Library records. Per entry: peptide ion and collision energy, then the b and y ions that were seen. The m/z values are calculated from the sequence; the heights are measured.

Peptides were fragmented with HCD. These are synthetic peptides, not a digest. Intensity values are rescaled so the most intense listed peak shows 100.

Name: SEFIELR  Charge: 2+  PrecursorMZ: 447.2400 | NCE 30
677.398 = 100 = y5
217.082 = 40 = b2
530.330 = 37 = y4
417.246 = 34 = y3
288.203 = 24 = y2
175.119 = 8 = y1
364.150 = 6 = b3
339.203 = 4 = y5^2
806.441 = 2 = y6
265.668 = 1 = y4^2
477.234 = 1 = b4

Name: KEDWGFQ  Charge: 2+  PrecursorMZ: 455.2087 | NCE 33
147.076 = 100 = y1
616.273 = 26 = b5
763.341 = 17 = b6
294.145 = 11 = y2
373.172 = 9 = b3
258.145 = 6 = b2
559.251 = 6 = b4
351.166 = 1 = y3
308.640 = 1 = b5^2

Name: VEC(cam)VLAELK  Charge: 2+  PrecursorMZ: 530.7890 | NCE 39
573.361 = 100 = y5
260.197 = 93 = y2
460.277 = 84 = y4
229.118 = 74 = b2
832.460 = 72 = y7
672.429 = 51 = y6
389.149 = 48 = b3
147.113 = 44 = y1
389.239 = 29 = y3
961.502 = 25 = y8
416.733 = 3 = y7^2

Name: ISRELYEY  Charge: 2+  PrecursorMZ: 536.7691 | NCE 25
891.457 = 100 = b7
762.414 = 67 = b6
182.081 = 56 = y1
599.351 = 22 = b5
446.232 = 15 = b7^2
959.447 = 12 = y7
311.124 = 8 = y2
872.415 = 4 = y6
474.187 = 4 = y3
486.267 = 4 = b4
381.711 = 3 = b6^2
201.123 = 2 = b2
357.224 = 2 = b3
300.179 = 1 = b5^2

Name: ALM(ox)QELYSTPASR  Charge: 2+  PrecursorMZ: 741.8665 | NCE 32
781.384 = 100 = y7
894.468 = 73 = y8
618.321 = 71 = y6
430.241 = 61 = y4
1151.569 = 48 = y10
1023.511 = 46 = y9
531.289 = 23 = y5
589.265 = 19 = b5
332.164 = 16 = b3
185.128 = 15 = b2
175.119 = 8 = y1
460.222 = 6 = b4
702.349 = 6 = b6
649.806 = 5 = y11^2
1298.604 = 4 = y11
262.151 = 4 = y2
865.412 = 3 = b7
333.188 = 2 = y3

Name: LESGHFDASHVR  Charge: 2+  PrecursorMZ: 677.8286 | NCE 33
831.411 = 100 = y7
684.342 = 67 = y6
556.765 = 54 = y10^2
569.315 = 53 = y5
484.738 = 49 = y8^2
1112.523 = 35 = y10
175.119 = 30 = y1
243.134 = 19 = b2
621.286 = 18 = y11^2
524.246 = 18 = b5
513.249 = 16 = y9^2
968.470 = 13 = y8
498.278 = 13 = y4
1025.491 = 13 = y9
671.315 = 8 = b6
274.187 = 7 = y2
411.246 = 7 = y3
786.342 = 7 = b7
1241.566 = 4 = y11
429.193 = 3 = b8^2
857.379 = 3 = b8
1081.470 = 3 = b10
541.239 = 2 = b10^2
1180.538 = 2 = b11

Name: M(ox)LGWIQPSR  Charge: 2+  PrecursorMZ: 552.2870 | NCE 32
843.447 = 100 = y7
359.204 = 50 = y3
600.346 = 49 = y5
261.127 = 42 = b2
487.262 = 35 = y4
786.426 = 27 = y6
318.148 = 20 = b3
956.531 = 10 = y8
504.228 = 10 = b4
175.119 = 7 = y1
617.312 = 3 = b5
262.151 = 1 = y2
745.370 = 1 = b6
300.677 = 1 = y5^2
393.716 = 1 = y6^2
244.135 = 1 = y4^2
422.227 = 1 = y7^2
478.769 = 1 = y8^2

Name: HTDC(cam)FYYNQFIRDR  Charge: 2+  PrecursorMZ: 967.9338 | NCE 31
791.367 = 100 = y11^2
175.119 = 47 = y1
1760.749 = 26 = b13
239.114 = 13 = b2
848.880 = 12 = y12^2
899.404 = 10 = y13^2
880.878 = 9 = b13^2
290.146 = 6 = y2
354.141 = 5 = b3
824.303 = 5 = b6
661.240 = 3 = b5
1229.468 = 3 = b9
987.367 = 3 = b7
1101.409 = 3 = b8
1111.564 = 3 = y8
711.352 = 2 = y10^2
1274.628 = 2 = y9
615.238 = 2 = b9^2
706.399 = 2 = y5
514.171 = 2 = b4
637.817 = 2 = y9^2
1581.727 = 2 = y11

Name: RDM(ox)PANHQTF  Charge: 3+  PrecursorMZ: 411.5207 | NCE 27
419.171 = 100 = b3
166.086 = 49 = y1
210.089 = 36 = b3^2
483.714 = 28 = b8^2
272.135 = 17 = b2
419.685 = 15 = b7^2
701.304 = 14 = b6
646.294 = 12 = y5
534.238 = 11 = b9^2